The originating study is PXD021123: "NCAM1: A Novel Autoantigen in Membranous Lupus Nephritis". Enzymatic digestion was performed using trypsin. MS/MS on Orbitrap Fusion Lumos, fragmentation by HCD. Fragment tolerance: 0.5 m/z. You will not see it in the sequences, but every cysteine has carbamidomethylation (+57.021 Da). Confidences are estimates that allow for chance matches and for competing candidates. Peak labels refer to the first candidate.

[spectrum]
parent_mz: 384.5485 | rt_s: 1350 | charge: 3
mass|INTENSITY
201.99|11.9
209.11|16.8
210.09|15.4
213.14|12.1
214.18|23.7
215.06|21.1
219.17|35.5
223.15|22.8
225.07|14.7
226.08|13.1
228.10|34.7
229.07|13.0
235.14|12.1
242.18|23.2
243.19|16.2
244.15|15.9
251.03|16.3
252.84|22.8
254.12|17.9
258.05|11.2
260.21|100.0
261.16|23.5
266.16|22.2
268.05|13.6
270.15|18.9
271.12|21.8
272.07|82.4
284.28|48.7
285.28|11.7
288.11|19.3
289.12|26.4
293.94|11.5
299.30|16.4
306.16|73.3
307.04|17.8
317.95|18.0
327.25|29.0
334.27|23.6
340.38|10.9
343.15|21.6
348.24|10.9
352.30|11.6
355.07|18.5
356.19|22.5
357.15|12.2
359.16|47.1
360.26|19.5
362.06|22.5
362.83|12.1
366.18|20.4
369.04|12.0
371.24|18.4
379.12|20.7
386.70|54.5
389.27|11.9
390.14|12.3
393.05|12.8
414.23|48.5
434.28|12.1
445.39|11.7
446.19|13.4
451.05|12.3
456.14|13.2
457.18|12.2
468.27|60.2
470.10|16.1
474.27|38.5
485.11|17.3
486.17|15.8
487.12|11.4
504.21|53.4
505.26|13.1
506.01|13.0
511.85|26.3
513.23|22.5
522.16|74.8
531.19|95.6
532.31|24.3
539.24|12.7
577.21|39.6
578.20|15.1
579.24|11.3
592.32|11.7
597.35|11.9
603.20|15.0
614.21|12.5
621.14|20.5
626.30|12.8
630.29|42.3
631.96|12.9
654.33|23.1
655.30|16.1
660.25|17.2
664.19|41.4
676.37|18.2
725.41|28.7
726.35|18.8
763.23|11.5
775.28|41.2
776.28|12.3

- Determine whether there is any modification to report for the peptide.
  Yes, this peptide carries methylation on K4.

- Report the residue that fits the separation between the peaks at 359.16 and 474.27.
  The gap is 115.11, which matches aspartate (D), residue mass 115.03.

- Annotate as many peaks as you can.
  y2 260.21
y3 359.16
y4 474.27
y5 531.19
y5++ 266.16
y6 630.29
y7++ 386.70
y8++ 468.27
y9++ 511.85
b4 522.16
b3-H2O 362.06
b4-H2O 504.21
b4-H2O 13C 505.26
y5 13C 532.31

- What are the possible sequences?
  {"ESYK(+14.02)VGDVLK": 0.90}

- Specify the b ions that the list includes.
  b4.